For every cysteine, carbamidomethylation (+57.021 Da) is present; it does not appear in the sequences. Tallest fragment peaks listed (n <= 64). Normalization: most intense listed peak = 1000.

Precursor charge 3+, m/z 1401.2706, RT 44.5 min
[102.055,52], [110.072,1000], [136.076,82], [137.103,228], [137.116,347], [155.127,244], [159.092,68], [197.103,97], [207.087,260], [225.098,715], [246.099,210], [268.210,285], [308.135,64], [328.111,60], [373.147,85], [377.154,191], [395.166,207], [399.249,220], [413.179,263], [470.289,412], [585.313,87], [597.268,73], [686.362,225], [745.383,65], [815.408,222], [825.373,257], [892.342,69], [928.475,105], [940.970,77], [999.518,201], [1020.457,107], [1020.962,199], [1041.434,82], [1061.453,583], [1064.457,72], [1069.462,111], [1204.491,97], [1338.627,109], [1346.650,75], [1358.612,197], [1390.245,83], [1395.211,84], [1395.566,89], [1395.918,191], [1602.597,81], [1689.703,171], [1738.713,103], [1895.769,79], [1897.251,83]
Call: HSTSPSLDSEYNEELNEDDSQSDEK[+8.0142]DQDAIETDAMIK[+8.0142]
Confidence: probable
Modified residues: a heavy SILAC label on K25 and a heavy SILAC label on K37
Chemical formula: C157[13C]12H261N41[15N]4O77S
Intensity explained: 68%
Bonds covered: 17 of 36
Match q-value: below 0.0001
Protein match: Replication factor C subunit 1 (RFC1, P35251)
Location: 1085-1121
Protein's organism: Homo sapiens
Neutral mass: 4200.790 Da
Order taken from the database: H1-S2, T3-S4, P5-S6, L7-D8, S9-E10, N12-L15, N16-D19, S20-D28
Fragment annotation:
imm E: 102.055
imm H: 110.072
imm Y: 136.076
y1-H2O: 137.116
y1: 155.127
a2: 197.103
b2-H2O: 207.087
b2: 225.098
y2: 268.210
b3-H2O: 308.135
b4-H2O: 395.166
y3: 399.249
b4: 413.179
y4: 470.289
y5: 585.313
b6: 597.268
y6: 686.362
y7: 815.408
b8: 825.373
y8: 928.475
y9: 999.518
y18(2+): 1020.457
y18(2+) iso1: 1020.962
b10: 1041.434
y19-NH3(2+): 1069.462
b11: 1204.491
b15: 1689.703

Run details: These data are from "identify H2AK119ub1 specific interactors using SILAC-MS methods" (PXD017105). Species: Homo sapiens. Sample details: strain: HEK293T; material: nuclear extract pull-down; extract: mononucleosome pull-down, in-gel digest; bait: H2AK119ub1 mononucleosome and unmodified H2A mononucleosome mixed. Peptides were generated by digestion with trypsin. Fragment spectra were generated by HCD and measured on Q Exactive.